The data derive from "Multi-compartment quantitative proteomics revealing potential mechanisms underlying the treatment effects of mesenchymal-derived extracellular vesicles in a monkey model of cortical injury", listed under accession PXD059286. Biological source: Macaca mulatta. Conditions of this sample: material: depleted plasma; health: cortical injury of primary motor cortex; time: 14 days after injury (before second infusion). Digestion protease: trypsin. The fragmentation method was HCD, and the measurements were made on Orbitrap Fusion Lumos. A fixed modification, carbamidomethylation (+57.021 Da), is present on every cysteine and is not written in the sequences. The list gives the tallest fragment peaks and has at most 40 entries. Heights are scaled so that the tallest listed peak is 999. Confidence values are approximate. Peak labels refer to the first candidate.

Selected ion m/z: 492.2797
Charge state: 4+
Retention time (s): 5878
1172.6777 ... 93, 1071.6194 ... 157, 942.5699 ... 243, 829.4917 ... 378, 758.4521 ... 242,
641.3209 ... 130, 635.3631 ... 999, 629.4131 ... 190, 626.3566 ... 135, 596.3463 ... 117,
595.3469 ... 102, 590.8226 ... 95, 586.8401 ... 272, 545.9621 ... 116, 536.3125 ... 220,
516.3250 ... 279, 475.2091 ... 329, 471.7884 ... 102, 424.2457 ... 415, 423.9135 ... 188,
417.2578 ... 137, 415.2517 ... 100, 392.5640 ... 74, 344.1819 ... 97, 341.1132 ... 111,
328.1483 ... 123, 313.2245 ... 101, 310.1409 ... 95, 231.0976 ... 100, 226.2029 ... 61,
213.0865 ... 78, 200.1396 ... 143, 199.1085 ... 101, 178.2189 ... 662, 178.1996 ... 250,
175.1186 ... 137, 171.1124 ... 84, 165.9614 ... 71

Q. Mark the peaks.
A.
175.12,y1
417.26,y3
516.33,y4
629.41,y5
758.45,y6
829.49,y7
415.25,y7++
942.57,y8
471.79,y8++
1071.62,y9
536.31,y9++
1172.68,y10
586.84,y10++
635.36,y11++
423.91,y11+++
200.14,b2
313.22,b3
596.35,b6
626.36,y11-H2O++
171.11,internal TP-CO
199.11,internal TP
213.09,internal PD
231.10,internal TE
310.14,internal PTE-H2O
328.15,internal PTE
344.18,internal TEL

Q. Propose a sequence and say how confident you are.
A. AKLPDATPTELAELVNKR
Estimated confidence: confident, 99%
Competing matches: none in contention

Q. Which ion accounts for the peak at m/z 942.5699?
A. m/z 942.5699, ion y8, the last 8 residues (LAELVNKR), charge 1+.

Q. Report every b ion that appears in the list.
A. b2, b3 and b6.